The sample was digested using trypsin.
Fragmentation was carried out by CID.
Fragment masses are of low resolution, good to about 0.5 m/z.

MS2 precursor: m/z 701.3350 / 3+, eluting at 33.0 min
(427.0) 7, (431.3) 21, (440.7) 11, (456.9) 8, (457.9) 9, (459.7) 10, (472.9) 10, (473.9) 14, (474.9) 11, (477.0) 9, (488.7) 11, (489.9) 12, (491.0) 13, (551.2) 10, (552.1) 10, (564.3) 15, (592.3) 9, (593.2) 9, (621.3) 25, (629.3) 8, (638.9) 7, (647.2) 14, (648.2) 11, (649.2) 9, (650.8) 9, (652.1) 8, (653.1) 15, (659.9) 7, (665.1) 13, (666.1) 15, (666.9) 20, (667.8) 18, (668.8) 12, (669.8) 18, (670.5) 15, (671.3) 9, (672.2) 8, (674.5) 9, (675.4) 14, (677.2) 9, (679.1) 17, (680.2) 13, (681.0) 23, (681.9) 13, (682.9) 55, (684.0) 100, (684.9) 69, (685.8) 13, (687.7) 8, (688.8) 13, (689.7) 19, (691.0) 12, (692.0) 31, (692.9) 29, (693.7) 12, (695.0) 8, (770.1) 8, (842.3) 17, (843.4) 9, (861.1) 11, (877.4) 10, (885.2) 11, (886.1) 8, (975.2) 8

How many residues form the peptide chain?
It has 19 residues.

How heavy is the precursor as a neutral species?
Neutral mass: 2100.983 Da; formula: (m/z − 1.00728) × 3.

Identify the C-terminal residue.
Arginine [R].

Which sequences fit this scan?
1) RPDVWESEQGGPSTVQSSR (0.99)

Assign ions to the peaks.
459.7 [y9++]; 477.0 [y4+]; 564.3 [b9++]; 621.3 [b11++]; 669.8 [b12++]; 677.2 [y6+]; 877.4 [b16++]

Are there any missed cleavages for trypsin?
None present.

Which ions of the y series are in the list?
y4, y6 and y9.

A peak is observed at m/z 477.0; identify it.
The m/z 477.0 peak is y4+, meaning the last 4 residues (QSSR), charge 1+.